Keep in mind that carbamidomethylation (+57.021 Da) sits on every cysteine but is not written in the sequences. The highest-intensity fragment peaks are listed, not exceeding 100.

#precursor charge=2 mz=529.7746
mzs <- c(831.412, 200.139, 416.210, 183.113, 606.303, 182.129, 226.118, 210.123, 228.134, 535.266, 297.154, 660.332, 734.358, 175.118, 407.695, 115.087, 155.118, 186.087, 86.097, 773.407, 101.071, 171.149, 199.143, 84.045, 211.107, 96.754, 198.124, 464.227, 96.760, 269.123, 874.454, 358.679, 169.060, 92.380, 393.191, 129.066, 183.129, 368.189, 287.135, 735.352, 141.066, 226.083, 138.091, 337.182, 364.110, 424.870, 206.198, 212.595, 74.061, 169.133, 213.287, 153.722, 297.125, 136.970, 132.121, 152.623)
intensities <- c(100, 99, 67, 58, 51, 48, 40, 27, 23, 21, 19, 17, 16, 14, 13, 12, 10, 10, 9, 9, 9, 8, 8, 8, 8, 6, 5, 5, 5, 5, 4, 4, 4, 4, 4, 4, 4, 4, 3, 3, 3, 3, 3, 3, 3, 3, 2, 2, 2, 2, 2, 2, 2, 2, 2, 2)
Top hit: QVPQAAASMR
Reliability: 0.99
Mods: none; Molecular formula: C43H75N15O14S; Calculated mass: 1057.5339 Da; Precursor mass error: +0.7 ppm; Bonds covered: 7 of 9; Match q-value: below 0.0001; From protein: D-3-phosphoglycerate dehydrogenase (TRIADDRAFT_37449, B3RTC6); Residues: 118-127; Neutral mass: 1057.535 Da; Order not fixed by the main ion series: Q1-V2, S8-M9
Fragment assignments:
* 84.045 = imm. Q-NH3
* 101.071 = a1
* 175.118 = y1
* 198.124 = int PQ-CO
* 200.139 = a2
* 210.123 = b2-H2O
* 211.107 = b2-NH3
* 226.118 = int PQ
* 228.134 = b2
* 297.154 = int PQA
* 358.679 = y7-H2O^2
* 368.189 = int PQAA
* 393.191 = y3
* 407.695 = y8-NH3^2
* 416.210 = y8^2
* 464.227 = y4
* 535.266 = y5
* 606.303 = y6
* 734.358 = y7
* 831.412 = y8

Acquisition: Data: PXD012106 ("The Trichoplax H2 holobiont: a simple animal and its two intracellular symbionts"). This sample is of Trichoplax sp. H2 origin. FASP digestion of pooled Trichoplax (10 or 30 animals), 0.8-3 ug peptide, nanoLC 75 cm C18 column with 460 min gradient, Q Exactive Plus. Sample details: material: whole animals. The proteins had been digested by trypsin. Fragmentation mode: HCD.